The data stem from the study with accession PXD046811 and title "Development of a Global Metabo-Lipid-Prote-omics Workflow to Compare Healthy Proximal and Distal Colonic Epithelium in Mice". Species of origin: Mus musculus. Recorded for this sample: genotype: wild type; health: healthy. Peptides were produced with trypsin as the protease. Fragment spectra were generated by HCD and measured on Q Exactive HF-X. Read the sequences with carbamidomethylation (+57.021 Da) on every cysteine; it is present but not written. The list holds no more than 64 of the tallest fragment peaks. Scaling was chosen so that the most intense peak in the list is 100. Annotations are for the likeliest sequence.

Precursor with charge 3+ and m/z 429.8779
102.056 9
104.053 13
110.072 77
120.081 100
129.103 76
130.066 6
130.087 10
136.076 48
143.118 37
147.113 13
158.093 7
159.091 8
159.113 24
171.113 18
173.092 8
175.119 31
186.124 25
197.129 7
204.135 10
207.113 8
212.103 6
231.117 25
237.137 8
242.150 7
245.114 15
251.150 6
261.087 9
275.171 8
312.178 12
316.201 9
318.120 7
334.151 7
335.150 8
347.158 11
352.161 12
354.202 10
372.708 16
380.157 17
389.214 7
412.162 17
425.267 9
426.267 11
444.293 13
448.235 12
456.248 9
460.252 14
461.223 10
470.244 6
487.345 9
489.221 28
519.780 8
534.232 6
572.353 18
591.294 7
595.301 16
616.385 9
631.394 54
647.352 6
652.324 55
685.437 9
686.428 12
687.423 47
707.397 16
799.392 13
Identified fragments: y1+ +R at 175.12, y2+ +C at 335.15, y3+ +I at 448.24, y4+ +F at 595.30, y5+ +G at 652.32, y6+ +F at 799.39, b2+ +HV at 237.14, b3+ +D at 352.16, b4+ +H at 489.22, b4++ at 245.11, b6++ +FG at 347.16, y1-NH3+ at 158.09, y2-NH3+ at 318.12, b3-H2O+ at 334.15, a4+ at 461.22, Imm-H at 110.07, Imm-F at 120.08
Peptide matches:
1. HVDHFGFICR | 90%
PTMs: only the fixed ones
Precursor mass error: +10.9 ppm
Share of listed intensity explained: 36%
Bonds covered: 8 of 9
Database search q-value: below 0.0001
Observed mass: 1286.612 Da
Stretches of unproven order: H1-V2
Likely co-fragmented peptide: LKHYGPGWVSMANAGK, charge 4, m/z 429.72; its peaks: y1+ at 147.11, y2+ at 204.14, y3+ at 275.17, y4+ at 389.21, y5+ at 460.25, y6+ at 591.29